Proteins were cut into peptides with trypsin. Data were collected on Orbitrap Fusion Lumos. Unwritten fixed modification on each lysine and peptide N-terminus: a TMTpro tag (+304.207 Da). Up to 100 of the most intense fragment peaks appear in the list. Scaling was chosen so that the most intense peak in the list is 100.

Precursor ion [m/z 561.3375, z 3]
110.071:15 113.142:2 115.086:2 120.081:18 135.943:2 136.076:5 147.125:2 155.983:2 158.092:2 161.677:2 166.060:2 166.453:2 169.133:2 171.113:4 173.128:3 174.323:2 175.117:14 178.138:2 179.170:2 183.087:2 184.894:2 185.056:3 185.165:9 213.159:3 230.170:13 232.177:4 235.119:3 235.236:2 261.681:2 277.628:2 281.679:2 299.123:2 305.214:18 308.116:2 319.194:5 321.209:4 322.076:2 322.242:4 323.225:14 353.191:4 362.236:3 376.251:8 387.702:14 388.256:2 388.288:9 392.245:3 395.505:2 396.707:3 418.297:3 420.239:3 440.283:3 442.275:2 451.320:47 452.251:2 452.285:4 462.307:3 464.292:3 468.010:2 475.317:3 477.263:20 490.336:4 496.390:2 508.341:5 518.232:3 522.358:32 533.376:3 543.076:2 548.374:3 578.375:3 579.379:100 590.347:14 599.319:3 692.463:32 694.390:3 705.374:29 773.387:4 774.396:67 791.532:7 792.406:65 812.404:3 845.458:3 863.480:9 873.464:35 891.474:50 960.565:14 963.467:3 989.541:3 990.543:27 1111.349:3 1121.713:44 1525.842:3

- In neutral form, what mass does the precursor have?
  Take the m/z, subtract 1.00728, multiply what remains by 3, and you get 1680.991 Da.

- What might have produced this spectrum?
  GDIDSVVIGAK
Chance of being right: 99%

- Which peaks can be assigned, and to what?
  171.113 int(IG)
185.165 int(VI-CO)
213.159 int(VI)
261.681 y2²⁺
281.679 y3-NH3²⁺
305.214 tag ion
362.236 b1
451.320 y1
477.263 b2
522.358 y2
579.379 y3
590.347 b3
692.463 y4
705.374 b4
774.396 b5-H2O
791.532 y5
792.406 b5
863.480 a6
873.464 b6-H2O
891.474 b6
990.543 b7

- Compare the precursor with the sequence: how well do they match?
  The theoretical m/z is 561.3375, which gives an error of 0.0 ppm.

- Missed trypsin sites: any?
  No missed sites.

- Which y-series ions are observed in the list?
  y1, y2, y3, y4 and y5.